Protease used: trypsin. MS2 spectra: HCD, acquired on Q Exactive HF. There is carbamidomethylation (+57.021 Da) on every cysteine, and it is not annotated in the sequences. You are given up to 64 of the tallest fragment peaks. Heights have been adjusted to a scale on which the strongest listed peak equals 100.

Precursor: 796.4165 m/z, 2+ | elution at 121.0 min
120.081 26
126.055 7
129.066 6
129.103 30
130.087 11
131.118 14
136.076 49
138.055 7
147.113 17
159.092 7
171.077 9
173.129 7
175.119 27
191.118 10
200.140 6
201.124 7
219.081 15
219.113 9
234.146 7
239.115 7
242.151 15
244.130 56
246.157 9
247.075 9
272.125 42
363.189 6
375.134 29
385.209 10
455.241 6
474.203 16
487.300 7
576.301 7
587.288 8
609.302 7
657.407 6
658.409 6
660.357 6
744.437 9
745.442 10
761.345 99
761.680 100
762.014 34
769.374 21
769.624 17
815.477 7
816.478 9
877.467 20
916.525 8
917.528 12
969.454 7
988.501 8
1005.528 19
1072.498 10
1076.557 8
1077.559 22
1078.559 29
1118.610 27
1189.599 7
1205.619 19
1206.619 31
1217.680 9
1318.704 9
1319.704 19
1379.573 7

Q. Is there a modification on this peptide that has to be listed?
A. No modification to report.

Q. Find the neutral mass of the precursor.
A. 1590.818 Da = 2 × (m/z − 1.00728).

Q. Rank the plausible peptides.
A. {"DMQVLQSTLNVESK": "99%"}

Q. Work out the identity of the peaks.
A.
y1-H2O 129.103
y1-NH3 130.087
y1 147.113
a2 219.081
y2 234.146
b2 247.075
y3 363.189
b3 375.134
b4 474.203
y5 576.301
b5 587.288
y8 877.467
y9-NH3 988.501
y9 1005.528
y10 1118.610
y11 1217.680